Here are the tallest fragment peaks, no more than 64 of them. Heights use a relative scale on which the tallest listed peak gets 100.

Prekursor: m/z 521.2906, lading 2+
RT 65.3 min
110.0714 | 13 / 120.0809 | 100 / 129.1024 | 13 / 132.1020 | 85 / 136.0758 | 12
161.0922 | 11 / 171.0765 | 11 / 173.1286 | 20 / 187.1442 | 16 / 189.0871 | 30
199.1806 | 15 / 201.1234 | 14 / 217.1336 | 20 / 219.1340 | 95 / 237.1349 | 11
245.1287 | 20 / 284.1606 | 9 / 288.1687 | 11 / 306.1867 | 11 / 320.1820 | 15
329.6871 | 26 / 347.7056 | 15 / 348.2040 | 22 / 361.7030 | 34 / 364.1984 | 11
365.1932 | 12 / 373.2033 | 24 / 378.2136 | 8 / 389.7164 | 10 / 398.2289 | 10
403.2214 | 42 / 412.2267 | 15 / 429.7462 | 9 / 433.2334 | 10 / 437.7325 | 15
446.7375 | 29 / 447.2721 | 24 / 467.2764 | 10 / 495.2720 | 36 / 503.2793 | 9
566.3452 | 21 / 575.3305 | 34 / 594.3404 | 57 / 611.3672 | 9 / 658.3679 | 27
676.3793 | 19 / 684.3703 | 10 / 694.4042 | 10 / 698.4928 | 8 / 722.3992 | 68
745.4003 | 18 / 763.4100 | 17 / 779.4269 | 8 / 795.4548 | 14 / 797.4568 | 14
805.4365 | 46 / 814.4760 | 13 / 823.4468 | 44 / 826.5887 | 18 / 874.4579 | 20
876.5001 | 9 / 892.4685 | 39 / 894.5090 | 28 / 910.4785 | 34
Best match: FPIHVQTSL
ID confidence: 0.99
Close rivals: none
Modified residues: none
Formula: C49H76N12O13
Monoisotopic mass: 1040.5655 Da
Precursor mass error: +1.1 ppm
Explained intensity: 74%
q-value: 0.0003
Protein: Protein arginine N-methyltransferase 7 (PRMT7, Q9NVM4)
Residues: 197-205
Organism: Homo sapiens
Neutral mass: 1040.567 Da
Marked peaks:
* 110.0714 = imm(H)
* 120.0809 = imm(F)
* 132.1020 = y1
* 161.0922 = int(TS-CO)
* 171.0765 = int(TS-H2O)
* 189.0871 = int(TS)
* 201.1234 = y2-H2O
* 217.1336 = a2
* 219.1340 = y2
* 237.1349 = int(HV)
* 245.1287 = b2
* 320.1820 = y3
* 348.2040 = int(PIH)
* 361.7030 = b6++
* 365.1932 = int(HVQ)
* 403.2214 = b7-H2O++
* 412.2267 = b7++
* 446.7375 = b8-H2O++
* 447.2721 = int(PIHV)
* 467.2764 = a4
* 495.2720 = b4
* 566.3452 = a5
* 575.3305 = int(PIHVQ)
* 594.3404 = b5
* 676.3793 = int(PIHVQT)
* 684.3703 = y6
* 694.4042 = a6
* 722.3992 = b6
* 795.4548 = a7
* 797.4568 = y7
* 805.4365 = b7-H2O
* 823.4468 = b7
* 876.5001 = y8-H2O
* 892.4685 = b8-H2O
* 894.5090 = y8
* 910.4785 = b8

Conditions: The sample analysed here came from Homo sapiens. Experimental condition: extract: HLA-I bound peptides (immunoprecipitation). The analysis was done without digesting the sample with a protease. The instrument was Orbitrap Fusion Lumos, and the fragmentation method was HCD.